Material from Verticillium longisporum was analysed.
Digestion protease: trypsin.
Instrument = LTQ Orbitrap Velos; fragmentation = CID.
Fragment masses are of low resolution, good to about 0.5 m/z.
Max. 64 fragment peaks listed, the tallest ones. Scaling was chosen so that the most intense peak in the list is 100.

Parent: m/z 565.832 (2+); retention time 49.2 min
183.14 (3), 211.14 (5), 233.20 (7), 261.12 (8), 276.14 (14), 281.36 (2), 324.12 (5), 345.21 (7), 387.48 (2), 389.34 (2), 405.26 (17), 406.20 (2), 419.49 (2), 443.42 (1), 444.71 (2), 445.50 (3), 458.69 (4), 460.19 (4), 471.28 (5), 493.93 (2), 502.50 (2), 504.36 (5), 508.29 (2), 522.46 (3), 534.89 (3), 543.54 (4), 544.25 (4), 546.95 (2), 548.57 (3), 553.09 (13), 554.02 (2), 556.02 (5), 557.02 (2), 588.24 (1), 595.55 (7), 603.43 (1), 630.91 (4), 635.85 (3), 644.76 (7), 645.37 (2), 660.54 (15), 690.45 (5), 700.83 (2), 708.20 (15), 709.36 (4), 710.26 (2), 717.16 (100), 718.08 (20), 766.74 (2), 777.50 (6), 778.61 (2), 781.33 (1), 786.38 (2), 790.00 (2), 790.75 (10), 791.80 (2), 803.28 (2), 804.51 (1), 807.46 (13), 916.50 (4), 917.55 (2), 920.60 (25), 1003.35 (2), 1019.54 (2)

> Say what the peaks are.
a2: 183.14
b2: 211.14
b3: 324.12
y3: 345.21
y4: 460.19
b4: 471.28
y5-NH3: 544.25
y6: 660.54
b7: 786.38
y7: 807.46
y8: 920.60

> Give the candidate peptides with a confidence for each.
PILFVTDGLR
Probability correct: 99%
Other candidates: n/a

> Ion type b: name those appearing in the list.
b2, b3, b4 and b7.

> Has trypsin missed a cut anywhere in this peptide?
None were missed.